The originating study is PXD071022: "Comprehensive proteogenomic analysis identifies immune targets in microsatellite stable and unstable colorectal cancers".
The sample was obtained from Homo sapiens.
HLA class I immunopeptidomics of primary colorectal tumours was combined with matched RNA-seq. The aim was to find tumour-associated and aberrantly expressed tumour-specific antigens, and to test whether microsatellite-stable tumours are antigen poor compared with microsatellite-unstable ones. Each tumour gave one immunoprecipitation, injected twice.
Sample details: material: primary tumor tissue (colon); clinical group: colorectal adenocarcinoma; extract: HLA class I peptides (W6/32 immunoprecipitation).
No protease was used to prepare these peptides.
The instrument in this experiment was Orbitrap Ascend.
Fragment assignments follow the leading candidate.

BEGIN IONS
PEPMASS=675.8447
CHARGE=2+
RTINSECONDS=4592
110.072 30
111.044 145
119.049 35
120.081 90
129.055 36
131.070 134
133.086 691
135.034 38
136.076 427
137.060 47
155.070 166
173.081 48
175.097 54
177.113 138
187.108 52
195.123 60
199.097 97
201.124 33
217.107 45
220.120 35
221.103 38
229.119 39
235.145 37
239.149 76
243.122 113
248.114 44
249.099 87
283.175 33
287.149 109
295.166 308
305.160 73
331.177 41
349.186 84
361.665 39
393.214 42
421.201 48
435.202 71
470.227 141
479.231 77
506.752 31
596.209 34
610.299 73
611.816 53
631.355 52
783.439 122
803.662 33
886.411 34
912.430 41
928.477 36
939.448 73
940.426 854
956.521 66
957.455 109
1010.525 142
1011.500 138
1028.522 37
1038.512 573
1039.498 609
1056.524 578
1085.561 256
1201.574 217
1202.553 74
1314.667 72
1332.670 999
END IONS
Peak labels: y2 (295.166), y8 (956.521), y9 (1085.561), y10(2+) (611.816), b7 (886.411), b8 (957.455), b8(2+) (479.231), b9 (1056.524), b10(2+) (610.299), b2-H2O (248.114), b2-NH3 (249.099), b6-NH3(2+) (361.665), b7-NH3(2+) (435.202), b8-H2O (939.448), b8-NH3 (940.426), b8-H2O(2+) (470.227), b9-H2O (1038.512), b9-NH3 (1039.498), b10-H2O (1201.574), b10-NH3 (1202.553), a9 (1028.522), imm H (110.072), imm F (120.081), imm Y (136.076)
Leading candidate: QHESRTFAVYL (0.99)
Mods: none | Elemental formula: C61H91N17O18 | Theoretical neutral mass: 1349.6728 Da | Matched intensity: 53% | Bonds covered: 7 of 10 | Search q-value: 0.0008 | Protein match: Extracellular sulfatase Sulf-2 (SULF2, Q8IWU5) | Position in protein: 121-131 | Taxon: Homo sapiens | Order taken from the database: S4-F7